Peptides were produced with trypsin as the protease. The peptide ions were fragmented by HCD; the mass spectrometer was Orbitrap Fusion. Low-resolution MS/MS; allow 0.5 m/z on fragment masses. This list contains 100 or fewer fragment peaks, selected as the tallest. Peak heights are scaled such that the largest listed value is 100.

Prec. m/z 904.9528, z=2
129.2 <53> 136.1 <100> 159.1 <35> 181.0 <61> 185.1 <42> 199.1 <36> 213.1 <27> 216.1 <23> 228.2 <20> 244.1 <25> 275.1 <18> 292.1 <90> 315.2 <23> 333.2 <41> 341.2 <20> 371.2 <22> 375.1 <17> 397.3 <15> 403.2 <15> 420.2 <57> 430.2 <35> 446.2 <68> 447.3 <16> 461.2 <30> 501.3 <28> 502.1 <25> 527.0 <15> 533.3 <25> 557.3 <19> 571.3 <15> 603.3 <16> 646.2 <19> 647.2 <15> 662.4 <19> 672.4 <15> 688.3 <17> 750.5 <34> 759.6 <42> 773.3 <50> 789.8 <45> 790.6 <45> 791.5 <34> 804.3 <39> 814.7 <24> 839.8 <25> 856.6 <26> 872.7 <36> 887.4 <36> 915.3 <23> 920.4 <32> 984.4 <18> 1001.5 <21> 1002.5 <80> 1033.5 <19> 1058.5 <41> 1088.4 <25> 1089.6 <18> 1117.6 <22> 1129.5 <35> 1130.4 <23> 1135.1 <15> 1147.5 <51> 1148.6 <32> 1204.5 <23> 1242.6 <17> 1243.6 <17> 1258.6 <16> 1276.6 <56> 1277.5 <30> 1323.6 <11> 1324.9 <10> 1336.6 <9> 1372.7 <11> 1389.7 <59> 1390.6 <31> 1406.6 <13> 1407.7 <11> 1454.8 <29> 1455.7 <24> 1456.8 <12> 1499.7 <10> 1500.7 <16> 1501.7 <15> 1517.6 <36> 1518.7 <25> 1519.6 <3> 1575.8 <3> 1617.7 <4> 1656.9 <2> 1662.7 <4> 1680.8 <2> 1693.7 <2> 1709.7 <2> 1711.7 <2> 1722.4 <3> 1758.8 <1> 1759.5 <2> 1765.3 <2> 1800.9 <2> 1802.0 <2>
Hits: {"YQQLENLESGWKWK": 0.99}
Formula: C84H121N21O24; Calculated mass: 1807.8893 Da; Precursor mass error: +0.9 ppm; Intensity explained: 37%; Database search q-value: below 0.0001
Assigned peaks:
immonium W: 159.1
b2-NH3: 275.1
b2: 292.1
y2-H2O: 315.2
y2: 333.2
b3-NH3: 403.2
b3: 420.2
y3: 461.2
b4: 533.3
b5: 662.4
y12++: 759.6
y6-H2O: 773.3
y7: 920.4
y8: 1033.5
b9-NH3: 1088.4
b9-NH3 M+1: 1089.6
y9: 1147.5
y9 M+1: 1148.6
y10-H2O: 1258.6
y10: 1276.6
y10 M+1: 1277.5
y11-NH3: 1372.7
y11: 1389.7
y11 M+1: 1390.6
y12-H2O: 1499.7
y12-NH3: 1500.7
y12-NH3 M+1: 1501.7
y12: 1517.6
y12 M+1: 1518.7
b13: 1662.7